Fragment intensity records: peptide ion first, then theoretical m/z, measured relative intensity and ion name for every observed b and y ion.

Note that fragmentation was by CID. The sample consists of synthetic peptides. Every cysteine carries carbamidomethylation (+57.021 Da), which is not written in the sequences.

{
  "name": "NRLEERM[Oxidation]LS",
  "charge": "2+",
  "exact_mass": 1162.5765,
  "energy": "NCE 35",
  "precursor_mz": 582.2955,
  "peaks": [[513.278,100,"b4"],[651.313,57,"y5"],[529.774,49,"b8^2"],[522.270,37,"y4"],[473.232,34,"b7^2"],[642.321,31,"b5"],[399.714,29,"b6^2"],[893.440,20,"y7"],[525.274,17,"y8^2"],[271.151,11,"b2"],[384.235,9,"b3"],[447.223,9,"y7^2"],[780.356,6,"y6"],[798.422,6,"b6"],[945.457,6,"b7"],[219.134,3,"y2"]]
}

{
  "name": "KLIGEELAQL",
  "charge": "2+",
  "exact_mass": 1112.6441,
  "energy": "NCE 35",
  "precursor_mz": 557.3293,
  "peaks": [[491.782,100,"b9^2"],[854.498,52,"b8"],[541.334,32,"b5"],[982.557,27,"b9"],[783.461,26,"b7"],[427.753,20,"b8^2"],[242.186,17,"b2"],[260.160,15,"y2"],[355.270,15,"b3"],[670.377,12,"b6"],[759.388,12,"y7"],[573.324,11,"y5"],[331.198,8,"y3"],[872.472,7,"y8"],[444.282,6,"y4"],[392.234,3,"b7^2"],[412.292,2,"b4"],[702.367,2,"y6"]]
}

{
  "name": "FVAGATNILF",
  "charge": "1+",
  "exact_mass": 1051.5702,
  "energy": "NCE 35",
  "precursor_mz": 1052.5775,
  "peaks": [[774.414,100,"b8"],[887.499,87,"b9"],[806.441,15,"y8"],[661.330,7,"b7"],[735.404,5,"y7"],[446.240,3,"b5"],[547.287,3,"b6"],[607.345,3,"y5"]]
}

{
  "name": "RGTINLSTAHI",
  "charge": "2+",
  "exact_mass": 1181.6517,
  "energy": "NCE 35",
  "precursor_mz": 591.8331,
  "peaks": [[914.505,100,"b9"],[526.286,88,"b10^2"],[269.161,21,"y2"],[843.468,12,"b8"],[655.389,7,"b6"],[742.421,7,"b7"],[457.756,6,"b9^2"],[528.278,5,"y5"],[542.305,5,"b5"],[340.198,4,"y3"],[441.246,4,"y4"],[328.198,3,"b6^2"],[428.262,2,"b4"],[1051.564,2,"b10"],[641.362,1,"y6"],[755.405,1,"y7"],[1026.558,1,"y10"]]
}